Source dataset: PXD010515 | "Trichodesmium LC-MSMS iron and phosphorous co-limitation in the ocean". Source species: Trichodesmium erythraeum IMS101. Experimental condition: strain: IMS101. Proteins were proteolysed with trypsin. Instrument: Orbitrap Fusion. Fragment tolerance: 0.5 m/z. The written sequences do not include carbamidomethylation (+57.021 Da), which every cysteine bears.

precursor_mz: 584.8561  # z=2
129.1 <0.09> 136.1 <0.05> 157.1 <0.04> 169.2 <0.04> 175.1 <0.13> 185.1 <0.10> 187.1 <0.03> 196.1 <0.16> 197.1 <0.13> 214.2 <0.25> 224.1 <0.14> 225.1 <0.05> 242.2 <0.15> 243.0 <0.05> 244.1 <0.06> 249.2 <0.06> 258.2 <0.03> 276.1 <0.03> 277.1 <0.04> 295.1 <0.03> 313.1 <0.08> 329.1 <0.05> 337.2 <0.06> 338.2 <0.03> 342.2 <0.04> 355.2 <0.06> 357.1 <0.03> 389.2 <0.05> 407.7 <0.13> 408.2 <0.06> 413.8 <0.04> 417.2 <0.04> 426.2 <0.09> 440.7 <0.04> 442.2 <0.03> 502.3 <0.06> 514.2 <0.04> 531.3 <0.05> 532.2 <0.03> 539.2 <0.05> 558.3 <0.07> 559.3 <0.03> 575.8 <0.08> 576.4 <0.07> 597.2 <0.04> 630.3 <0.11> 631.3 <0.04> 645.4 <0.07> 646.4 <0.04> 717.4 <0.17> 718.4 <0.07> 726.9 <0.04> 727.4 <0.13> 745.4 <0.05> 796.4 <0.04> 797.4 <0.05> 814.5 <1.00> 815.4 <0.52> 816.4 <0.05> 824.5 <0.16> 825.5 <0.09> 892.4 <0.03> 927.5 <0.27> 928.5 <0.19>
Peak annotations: 175.1 (y1), 276.1 (y2), 389.2 (y3), 502.3 (y4), 630.3 (y5), 717.4 (y6), 814.5 (y7), 407.7 (y7++), 927.5 (y8), 242.2 (b2), 355.2 (b3), 539.2 (b5), 157.1 (y1-H2O), 258.2 (y2-H2O), 796.4 (y7-H2O), 797.4 (y7-NH3), 224.1 (b2-H2O), 337.2 (b3-H2O), 214.2 (a2), 575.8 (parent-H2O++), 631.3 (y5 isotope), 718.4 (y6 isotope), 815.4 (y7 isotope), 928.5 (y8 isotope)
Peptide: QILPSQIITR
Confidence: very strong
Modified residues: none
Chemical formula: C52H93N15O15
Calculated monoisotopic mass: 1167.6976 Da
Precursor error: +0.1 ppm
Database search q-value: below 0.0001
Protein match: Dihydroxy-acid dehydratase (ilvD, Q11AD1)
Observed mass: 1167.698 Da